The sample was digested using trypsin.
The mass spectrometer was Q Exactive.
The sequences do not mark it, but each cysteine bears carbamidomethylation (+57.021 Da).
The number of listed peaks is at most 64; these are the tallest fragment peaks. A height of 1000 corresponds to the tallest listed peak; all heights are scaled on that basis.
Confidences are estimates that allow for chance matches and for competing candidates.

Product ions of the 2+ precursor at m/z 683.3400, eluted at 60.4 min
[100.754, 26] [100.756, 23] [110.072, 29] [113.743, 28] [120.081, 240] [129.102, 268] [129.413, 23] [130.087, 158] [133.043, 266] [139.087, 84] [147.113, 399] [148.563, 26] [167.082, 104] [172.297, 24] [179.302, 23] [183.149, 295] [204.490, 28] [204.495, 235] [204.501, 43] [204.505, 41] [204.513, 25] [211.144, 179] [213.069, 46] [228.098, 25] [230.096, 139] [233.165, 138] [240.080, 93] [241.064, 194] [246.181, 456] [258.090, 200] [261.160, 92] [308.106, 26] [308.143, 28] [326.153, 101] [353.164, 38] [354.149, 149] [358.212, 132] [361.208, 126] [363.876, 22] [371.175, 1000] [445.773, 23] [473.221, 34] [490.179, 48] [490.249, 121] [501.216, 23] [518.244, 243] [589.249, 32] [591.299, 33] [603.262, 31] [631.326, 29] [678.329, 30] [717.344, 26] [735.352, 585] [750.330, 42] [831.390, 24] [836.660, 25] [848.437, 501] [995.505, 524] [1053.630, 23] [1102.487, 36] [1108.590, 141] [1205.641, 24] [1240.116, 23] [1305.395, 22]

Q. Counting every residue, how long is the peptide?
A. Residue count: 12.

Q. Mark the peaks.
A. y1 (147.113), y2 (246.181), y3 (361.208), y4 (490.249), y5 (591.299), y6 (678.329), y7 (735.352), y8 (848.437), y9 (995.505), y10 (1108.590), y11 (1205.641), b2 (258.090), b3 (371.175), b4 (518.244), b5 (631.326), y1-H2O (129.102), y1-NH3 (130.087), y4-NH3 (473.221), y7-H2O (717.344), b2-H2O (240.080), b3-H2O (353.164), b10-H2O (1102.487), a1 (133.043), a2 (230.096), int(PI-CO) (183.149), int(PI) (211.144), int(IF-CO) (233.165), int(IF) (261.160), int(PIF) (358.212), F immonium (120.081)

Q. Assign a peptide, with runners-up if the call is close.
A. CPIFIGSTEDVK
P(correct): 99%